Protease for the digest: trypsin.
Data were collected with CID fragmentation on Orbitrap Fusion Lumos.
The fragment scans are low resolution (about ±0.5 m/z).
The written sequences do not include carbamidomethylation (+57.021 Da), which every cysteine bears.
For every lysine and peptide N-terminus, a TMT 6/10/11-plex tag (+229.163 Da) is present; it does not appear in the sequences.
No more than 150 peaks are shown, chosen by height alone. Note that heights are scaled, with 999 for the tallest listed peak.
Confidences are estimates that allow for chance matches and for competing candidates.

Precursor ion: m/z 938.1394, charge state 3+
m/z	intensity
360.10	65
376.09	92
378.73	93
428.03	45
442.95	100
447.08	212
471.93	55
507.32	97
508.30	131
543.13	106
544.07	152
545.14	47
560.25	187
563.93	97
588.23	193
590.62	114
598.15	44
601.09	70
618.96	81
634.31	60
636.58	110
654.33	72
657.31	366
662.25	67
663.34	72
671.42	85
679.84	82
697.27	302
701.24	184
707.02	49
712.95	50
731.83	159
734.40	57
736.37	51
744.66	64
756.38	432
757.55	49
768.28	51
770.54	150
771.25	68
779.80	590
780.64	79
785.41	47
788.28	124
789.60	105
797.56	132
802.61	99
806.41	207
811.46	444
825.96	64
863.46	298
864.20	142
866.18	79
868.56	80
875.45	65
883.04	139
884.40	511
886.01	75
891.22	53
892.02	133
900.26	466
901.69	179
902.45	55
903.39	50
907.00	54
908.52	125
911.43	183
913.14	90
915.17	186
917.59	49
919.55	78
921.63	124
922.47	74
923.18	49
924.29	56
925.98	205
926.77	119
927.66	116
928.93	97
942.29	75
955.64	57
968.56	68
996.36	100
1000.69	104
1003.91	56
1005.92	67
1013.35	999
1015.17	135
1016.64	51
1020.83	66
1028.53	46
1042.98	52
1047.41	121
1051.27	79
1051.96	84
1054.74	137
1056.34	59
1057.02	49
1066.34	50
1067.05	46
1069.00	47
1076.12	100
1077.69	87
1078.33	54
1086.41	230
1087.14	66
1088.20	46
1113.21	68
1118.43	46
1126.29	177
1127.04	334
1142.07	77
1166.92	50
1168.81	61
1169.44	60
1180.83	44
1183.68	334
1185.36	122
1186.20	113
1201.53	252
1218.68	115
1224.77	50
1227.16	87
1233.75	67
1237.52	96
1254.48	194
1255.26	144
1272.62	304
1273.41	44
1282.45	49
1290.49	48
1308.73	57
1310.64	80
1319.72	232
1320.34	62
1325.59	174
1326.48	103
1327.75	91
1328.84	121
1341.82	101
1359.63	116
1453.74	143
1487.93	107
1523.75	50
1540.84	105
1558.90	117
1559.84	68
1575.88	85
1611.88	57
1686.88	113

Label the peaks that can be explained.
1013.35 = y9, 779.80 = b13 2+, 884.40 = b6, 900.26 = b15 2+, 811.46 = y7, 756.38 = b5, 657.31 = b4, 1183.68 = b20 2+, 1127.04 = b19 2+, 1272.62 = b10, 697.27 = y6, 1201.53 = b9, 1319.72 = b23 2+, 1086.41 = b8, 447.08 = y4, 806.41 = y15 2+, 1254.48 = y11, 560.25 = y5, 1325.59 = y12, 544.07 = b3 or b8 2+, 1453.74 = y13, 864.20 = y16 2+, 1359.63 = b11, 1686.88 = b14, 1326.48 = y12 13C, 996.36 = y9-NH3, 507.32 = y9 2+, 563.93 = y10 2+, 1237.52 = y11-NH3, 1227.16 = b21 2+, 942.29 = y8, 663.34 = y12 2+, 360.10 = y3, 1611.88 = y15, 757.55 = b5 13C

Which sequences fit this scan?
ENALVQMADASQAQLAMNHLSGQR (99%)

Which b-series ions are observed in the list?
b4, b5, b6, b8, b9, b10, b11, b13, b14, b15, b19, b20, b21 and b23.

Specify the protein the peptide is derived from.
Polypyrimidine tract-binding protein 3 (Ptbp3, Q8BHD7), residues 367 to 390.

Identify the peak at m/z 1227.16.
The peak at m/z 1227.16 is b21 2+: the first 21 residues (ENALVQMADASQAQLAMNHLS), charge 2+.

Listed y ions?
y3, y4, y5, y6, y7, y8, y9, y10, y11, y12, y13, y15 and y16.